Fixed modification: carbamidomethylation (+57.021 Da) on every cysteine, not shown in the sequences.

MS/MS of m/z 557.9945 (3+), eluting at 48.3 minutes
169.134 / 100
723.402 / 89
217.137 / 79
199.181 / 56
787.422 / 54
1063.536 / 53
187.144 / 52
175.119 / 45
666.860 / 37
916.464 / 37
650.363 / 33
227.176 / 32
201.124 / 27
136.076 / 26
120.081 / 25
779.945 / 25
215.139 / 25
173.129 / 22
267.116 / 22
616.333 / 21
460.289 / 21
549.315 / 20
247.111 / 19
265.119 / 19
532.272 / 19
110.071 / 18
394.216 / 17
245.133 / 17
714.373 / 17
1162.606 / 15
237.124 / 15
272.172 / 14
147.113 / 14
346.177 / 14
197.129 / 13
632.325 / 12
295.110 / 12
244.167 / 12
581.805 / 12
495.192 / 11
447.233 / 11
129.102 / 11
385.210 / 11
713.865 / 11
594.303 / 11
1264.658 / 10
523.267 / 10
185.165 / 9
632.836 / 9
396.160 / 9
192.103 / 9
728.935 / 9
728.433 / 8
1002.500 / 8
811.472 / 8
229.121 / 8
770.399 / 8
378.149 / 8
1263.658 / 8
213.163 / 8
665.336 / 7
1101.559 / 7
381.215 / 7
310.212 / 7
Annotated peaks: 175.119: y1 | 199.181: a2 | 227.176: b2 | 381.215: y6²⁺ | 616.333: y10²⁺ | 666.860: y11²⁺ | 723.402: y12²⁺ | 779.945: y13²⁺ | 1101.559: y9-NH3
Top hit: IIITIVEEVETTRR (90%)
PTMs: none
Formula: C73H130N20O24
Precursor error: +3.0 ppm
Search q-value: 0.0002
Protein match: Plectin (PLEC, A0A3Q1MRS3)
Probable co-eluting peptide: IMYTVFEHTFQVR/3 at m/z 557.62, with 245.133: b2 | 549.315: y4 | 650.363: y5 | 787.422: y6 | 916.464: y7 | 1063.536: y8 | 1162.606: y9

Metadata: The biological material was derived from Bos taurus. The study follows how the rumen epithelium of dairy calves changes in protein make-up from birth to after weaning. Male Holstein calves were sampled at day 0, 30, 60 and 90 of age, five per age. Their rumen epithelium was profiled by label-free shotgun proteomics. The proteins were cleaved with trypsin. Spectra from Q Exactive HF, fragmentation method HCD.